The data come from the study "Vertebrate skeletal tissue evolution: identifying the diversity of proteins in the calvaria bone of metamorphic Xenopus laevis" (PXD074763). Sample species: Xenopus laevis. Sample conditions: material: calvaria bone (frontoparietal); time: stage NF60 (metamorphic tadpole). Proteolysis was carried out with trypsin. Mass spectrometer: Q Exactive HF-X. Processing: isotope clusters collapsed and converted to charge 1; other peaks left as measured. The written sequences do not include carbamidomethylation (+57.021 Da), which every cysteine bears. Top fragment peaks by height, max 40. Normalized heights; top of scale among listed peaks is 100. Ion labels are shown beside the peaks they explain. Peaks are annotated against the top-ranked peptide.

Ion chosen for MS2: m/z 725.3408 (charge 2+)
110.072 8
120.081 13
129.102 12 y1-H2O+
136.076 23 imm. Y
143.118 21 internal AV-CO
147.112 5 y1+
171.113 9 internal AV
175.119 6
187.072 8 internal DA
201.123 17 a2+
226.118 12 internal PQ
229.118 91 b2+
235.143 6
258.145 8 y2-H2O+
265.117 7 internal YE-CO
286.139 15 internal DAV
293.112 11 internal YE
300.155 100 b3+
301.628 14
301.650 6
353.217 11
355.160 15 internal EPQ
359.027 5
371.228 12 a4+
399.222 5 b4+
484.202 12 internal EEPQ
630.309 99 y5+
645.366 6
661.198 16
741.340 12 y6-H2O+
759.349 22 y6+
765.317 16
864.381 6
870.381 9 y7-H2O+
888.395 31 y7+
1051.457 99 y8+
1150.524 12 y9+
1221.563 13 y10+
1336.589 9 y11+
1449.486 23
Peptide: IDAVYEEPQEEK, 99%
Calculated monoisotopic mass: 1448.6671 Da | Mass error: -0.0 ppm | Share of listed intensity explained: 84% | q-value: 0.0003 | Precursor neutral mass: 1448.667 Da